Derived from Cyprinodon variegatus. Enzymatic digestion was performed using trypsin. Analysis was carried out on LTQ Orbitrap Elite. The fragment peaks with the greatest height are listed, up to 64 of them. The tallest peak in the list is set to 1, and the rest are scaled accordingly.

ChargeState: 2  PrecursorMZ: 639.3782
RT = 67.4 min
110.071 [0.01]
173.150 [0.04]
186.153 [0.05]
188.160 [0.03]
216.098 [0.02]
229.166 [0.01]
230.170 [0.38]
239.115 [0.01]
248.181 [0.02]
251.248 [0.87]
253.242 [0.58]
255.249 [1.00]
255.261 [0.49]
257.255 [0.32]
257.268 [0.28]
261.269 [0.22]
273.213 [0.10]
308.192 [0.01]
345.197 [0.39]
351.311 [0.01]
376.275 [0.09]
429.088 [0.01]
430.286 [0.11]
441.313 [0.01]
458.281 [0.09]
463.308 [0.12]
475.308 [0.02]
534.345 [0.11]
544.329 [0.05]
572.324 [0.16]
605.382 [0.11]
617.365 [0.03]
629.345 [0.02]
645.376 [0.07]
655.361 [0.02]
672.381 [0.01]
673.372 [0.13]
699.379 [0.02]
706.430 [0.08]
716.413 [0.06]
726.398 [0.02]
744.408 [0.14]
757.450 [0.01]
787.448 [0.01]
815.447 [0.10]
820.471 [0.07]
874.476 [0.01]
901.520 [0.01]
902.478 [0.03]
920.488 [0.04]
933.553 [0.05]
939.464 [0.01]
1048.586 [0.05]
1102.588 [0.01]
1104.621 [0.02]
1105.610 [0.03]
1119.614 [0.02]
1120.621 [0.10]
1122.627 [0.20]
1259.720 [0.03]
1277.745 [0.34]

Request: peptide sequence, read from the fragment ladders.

The precursor m/z of 639.3782 at charge 2+ translates to a neutral mass of 1276.742 Da.

In the y series, reading runs from the C-terminus and begins at water plus a proton (19.018):
y1 376.275: +357.257 = K(+229.16)
y2 463.308: +87.033 = S
y3 534.345: +71.037 = A
y4 605.382: +71.037 = A
y5 706.430: +101.048 = T
y6 820.471: +114.041 = N
y7 933.553: +113.082 = L/I
Going from the last y ion to the whole peptide (MH+): 344.20 = D with the terminal +229.16

The b-ion series, read from the N-terminus, with a start of 1.007 (one proton):
b1 345.197: +344.190 = D with the terminal +229.16
b2 458.281: +113.084 = L/I
b3 572.324: +114.043 = N
b4 673.372: +101.048 = T
b5 744.408: +71.036 = A
b6 815.447: +71.039 = A
b7 902.478: +87.031 = S
(MH+ - H2O) less the final b ion: 357.26 = K(+229.16)

matched_peptide = [TMT6plex]-DLNTAASK[TMT6plex]; calculated_mass = 1276.739 Da. These steps cannot tell L from I.

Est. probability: 0.99
Ions assigned:
345.197,b1
230.170,intact tag
1277.745,precursor
572.324,b3
744.408,b5
673.372,b4
463.308,y2
534.345,y3
430.286,a2
605.382,y4
815.447,b6
376.275,y1
458.281,b2
706.430,y5
645.376,a4
820.471,y6
716.413,a5
933.553,y7
544.329,a3
902.478,b7
726.398,b5-H2O
655.361,b4-H2O
787.448,a6